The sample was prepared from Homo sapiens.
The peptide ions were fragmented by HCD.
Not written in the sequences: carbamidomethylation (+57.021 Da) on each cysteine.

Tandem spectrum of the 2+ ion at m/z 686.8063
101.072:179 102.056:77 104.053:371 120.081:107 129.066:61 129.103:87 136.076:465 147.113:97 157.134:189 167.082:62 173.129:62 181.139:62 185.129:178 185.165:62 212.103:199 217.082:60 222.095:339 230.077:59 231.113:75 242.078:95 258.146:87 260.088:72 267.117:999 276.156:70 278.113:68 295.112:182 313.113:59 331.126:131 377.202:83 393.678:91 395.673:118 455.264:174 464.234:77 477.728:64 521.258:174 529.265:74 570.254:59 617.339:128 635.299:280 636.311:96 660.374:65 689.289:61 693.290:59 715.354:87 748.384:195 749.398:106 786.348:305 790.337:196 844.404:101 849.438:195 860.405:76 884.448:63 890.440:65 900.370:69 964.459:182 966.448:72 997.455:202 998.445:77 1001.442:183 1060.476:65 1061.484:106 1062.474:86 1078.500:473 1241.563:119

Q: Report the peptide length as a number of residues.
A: 12 residues in total.

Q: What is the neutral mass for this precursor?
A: Multiplying (m/z − 1.00728) by 2 gives a neutral mass of 1371.598 Da.

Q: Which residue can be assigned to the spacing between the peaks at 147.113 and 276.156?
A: Here the gap is 129.043, a match for glutamate (E) with its residue mass of 129.043.

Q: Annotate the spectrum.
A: 147.113 y1 +K, 276.156 y2 +E, 377.202 y3 +T, 464.234 y4 +S, 521.258 y5 +G, 635.299 y6 +N, 748.384 y7 +L, 849.438 y8 +T, 964.459 y9 +D, 1078.500 y10 +N, 1241.563 y11 +Y, 295.112 b2 +MY, 129.103 y1-H2O, 258.146 y2-H2O, 1061.484 y10-NH3, 267.117 a2, 217.082 int. DT, 230.077 int. ND, 278.113 int. YN, 313.113 int. NDT-H2O, 331.126 int. NDT, 102.056 immonium E, 104.053 immonium M, 136.076 immonium Y

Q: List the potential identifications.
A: {"MYNDTLNGSTEK": "99%"}

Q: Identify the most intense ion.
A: The signal at m/z 267.117 is annotated a2: the first 2 residues (MY), charge 1+, minus CO.

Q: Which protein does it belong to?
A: KH domain-containing RNA-binding protein QKI (QKI, Q96PU8), residues 56 to 67.

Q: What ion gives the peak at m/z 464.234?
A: m/z 464.234 is y4: the last 4 residues (STEK), charge 1+.